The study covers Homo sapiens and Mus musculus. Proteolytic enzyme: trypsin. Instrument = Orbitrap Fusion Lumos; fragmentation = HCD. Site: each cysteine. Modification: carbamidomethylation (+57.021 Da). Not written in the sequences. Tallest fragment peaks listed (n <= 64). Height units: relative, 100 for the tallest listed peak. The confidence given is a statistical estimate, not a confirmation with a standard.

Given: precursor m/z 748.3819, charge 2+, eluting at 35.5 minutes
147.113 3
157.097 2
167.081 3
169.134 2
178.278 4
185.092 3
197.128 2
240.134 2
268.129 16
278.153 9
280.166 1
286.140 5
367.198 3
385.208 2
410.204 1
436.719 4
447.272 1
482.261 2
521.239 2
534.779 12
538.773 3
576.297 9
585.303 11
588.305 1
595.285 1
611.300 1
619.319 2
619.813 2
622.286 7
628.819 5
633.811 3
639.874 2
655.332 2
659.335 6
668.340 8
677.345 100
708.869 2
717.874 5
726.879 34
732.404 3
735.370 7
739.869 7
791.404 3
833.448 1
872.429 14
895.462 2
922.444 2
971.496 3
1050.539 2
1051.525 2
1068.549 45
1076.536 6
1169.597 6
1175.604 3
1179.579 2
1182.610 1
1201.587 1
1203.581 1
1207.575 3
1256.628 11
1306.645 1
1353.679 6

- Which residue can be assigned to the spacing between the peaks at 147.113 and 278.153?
  A difference of 131.040 is observed; it matches methionine (M), residue mass 131.040.

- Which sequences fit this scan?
  (carb)-VPSTPVHLTNEMK
Reliability: 90%

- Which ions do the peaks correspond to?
  147.113: y1 | 157.097: int PS-CO | 167.081: int PS-H2O | 169.134: int PV-CO | 185.092: int PS | 197.128: int PV | 240.134: b2 | 268.129: int PST-H2O | 278.153: y2 | 286.140: int PST | 385.208: int STPV | 410.204: b4-H2O | 436.719: y7²⁺ | 447.272: int PVHL | 482.261: int PSTPV | 521.239: y4 | 534.779: y9²⁺ | 576.297: y10-H2O²⁺ | 585.303: y10²⁺ | 619.319: int PSTPVH | 619.813: y11-H2O²⁺ | 622.286: y5 | 628.819: y11²⁺ | 668.340: y12-H2O²⁺ | 677.345: y12²⁺ | 735.370: y6 | 739.869: prec-NH3²⁺ | 872.429: y7 | 971.496: y8 | 1050.539: y9-H2O | 1051.525: y9-NH3 | 1068.549: y9 | 1169.597: y10 | 1201.587: b11-NH3 | 1256.628: y11 | 1353.679: y12

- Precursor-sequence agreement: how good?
  m/z calculated: 748.3823. Resulting error: -0.5 ppm.

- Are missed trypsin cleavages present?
  No site was missed.